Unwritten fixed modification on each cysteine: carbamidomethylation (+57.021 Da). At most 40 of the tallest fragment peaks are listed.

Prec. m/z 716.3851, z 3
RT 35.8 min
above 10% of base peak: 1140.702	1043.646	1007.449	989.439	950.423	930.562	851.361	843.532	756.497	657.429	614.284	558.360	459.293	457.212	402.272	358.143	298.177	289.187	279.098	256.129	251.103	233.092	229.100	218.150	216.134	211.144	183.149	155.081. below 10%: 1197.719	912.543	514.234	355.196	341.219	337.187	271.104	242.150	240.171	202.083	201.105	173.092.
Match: YDSKPMEVGPLSSVVVGLAAK
Posterior probability: 0.99
Mods: none | Formula: C96H159N23O30S | Backbone bonds with an ion: 14 of 20 | Residues the ladder does not order: Y1-D2, S3-E7, A20-K21
Explained peaks: 218.150 y2; 289.187 y3; 402.272 y4; 459.293 y5; 558.360 y6; 657.429 y7; 756.497 y8; 843.532 y9; 930.562 y10; 1043.646 y11; 1140.702 y12; 1197.719 y13; 279.098 b2; 851.361 b7; 950.423 b8; 1007.449 b9; 912.543 y10-H2O; 989.439 b9-H2O; 251.103 a2; 155.081 int(GP); 183.149 int(PL-CO); 201.105 int(PM-CO); 211.144 int(PL); 216.134 int(SK); 229.100 int(PM); 242.150 int(GLA); 298.177 int(PLS); 341.219 int(VGLA); 355.196 int(GPLS); 358.143 int(PME); 457.212 int(PMEV); 514.234 int(PMEVG)

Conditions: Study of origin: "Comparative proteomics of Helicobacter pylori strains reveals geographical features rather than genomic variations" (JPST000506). Digestion: trypsin.